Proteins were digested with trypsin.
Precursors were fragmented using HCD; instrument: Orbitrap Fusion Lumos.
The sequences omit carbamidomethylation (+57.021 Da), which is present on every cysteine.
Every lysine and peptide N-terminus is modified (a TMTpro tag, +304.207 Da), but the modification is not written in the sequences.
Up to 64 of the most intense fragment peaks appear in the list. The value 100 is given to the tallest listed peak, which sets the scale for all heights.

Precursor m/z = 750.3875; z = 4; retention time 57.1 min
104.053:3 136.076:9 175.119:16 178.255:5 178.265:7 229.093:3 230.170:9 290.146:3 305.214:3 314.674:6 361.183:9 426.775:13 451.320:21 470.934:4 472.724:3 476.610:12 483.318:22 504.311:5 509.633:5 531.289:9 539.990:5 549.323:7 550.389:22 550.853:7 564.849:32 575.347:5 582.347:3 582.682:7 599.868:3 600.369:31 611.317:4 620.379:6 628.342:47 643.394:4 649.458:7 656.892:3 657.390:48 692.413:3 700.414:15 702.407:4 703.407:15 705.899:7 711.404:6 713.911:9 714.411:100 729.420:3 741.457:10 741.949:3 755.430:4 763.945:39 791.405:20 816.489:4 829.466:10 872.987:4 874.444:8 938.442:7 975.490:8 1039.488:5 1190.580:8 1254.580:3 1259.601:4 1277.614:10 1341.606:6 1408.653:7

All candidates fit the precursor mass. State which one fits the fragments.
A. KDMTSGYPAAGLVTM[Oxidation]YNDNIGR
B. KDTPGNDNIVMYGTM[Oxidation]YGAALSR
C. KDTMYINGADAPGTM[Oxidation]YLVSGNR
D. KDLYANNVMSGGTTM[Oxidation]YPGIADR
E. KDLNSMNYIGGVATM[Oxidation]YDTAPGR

Answer: D
b and y ions matched: 2 for A, 2 for B, 2 for C, 20 for D and 5 for E.

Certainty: 0.99
Ions assigned: 175.119 = y1, 290.146 = y2, 361.183 = y3, 531.289 = y5, 628.342 = y6, 314.674 = y6++, 791.405 = y7, 938.442 = y8, 1039.488 = y9, 1254.580 = y12, 1341.606 = y13, 426.775 = b2++, 483.318 = b3++, 564.849 = b4++, 600.369 = b5++, 657.390 = b6++, 714.411 = b7++, 763.945 = b8++, 829.466 = b9++, 872.987 = b10++, 611.317 = y6-NH3, 874.444 = y8-CH4SO, 975.490 = y9-CH4SO, 1190.580 = y12-CH4SO, 1277.614 = y13-CH4SO, 1408.653 = y14-CH4SO, 705.899 = b7-NH3++, 755.430 = b8-NH3++, 229.093 = internal NN, 104.053 = imm M, 136.076 = imm Y, 305.214 = tag ion